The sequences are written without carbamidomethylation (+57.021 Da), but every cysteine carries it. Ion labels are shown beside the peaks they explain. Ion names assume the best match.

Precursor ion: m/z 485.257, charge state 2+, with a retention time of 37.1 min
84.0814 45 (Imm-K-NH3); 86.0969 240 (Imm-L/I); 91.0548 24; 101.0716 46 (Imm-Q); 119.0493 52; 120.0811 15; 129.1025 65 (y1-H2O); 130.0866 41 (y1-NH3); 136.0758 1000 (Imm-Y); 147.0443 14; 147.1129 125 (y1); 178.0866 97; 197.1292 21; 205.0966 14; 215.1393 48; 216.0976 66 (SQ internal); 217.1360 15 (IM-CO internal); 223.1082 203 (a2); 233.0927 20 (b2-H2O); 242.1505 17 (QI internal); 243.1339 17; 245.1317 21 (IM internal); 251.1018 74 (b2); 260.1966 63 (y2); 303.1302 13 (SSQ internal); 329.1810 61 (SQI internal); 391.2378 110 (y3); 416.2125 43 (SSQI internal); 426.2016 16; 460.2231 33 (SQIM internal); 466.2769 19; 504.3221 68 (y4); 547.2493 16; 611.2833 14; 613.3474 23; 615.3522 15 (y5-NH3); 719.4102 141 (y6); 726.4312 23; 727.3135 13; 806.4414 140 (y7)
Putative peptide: YSSQIMLK
Assignment confidence: firm
Calculated mass: 968.5001 Da; Cleavages seen: 6 of 7; Protein match: Zinc finger protein 800 (ZNF800, Q2TB10); Protein's organism: Homo sapiens; Measured neutral mass: 968.499 Da

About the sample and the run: Sample origin: Homo sapiens. Sample details: strain: U2OS; treatment: hydroxyurea; time: 24 h; extract: His10-SUMO-2 conjugate purification (denaturing). Proteins were proteolysed with trypsin. Fragmentation type: HCD.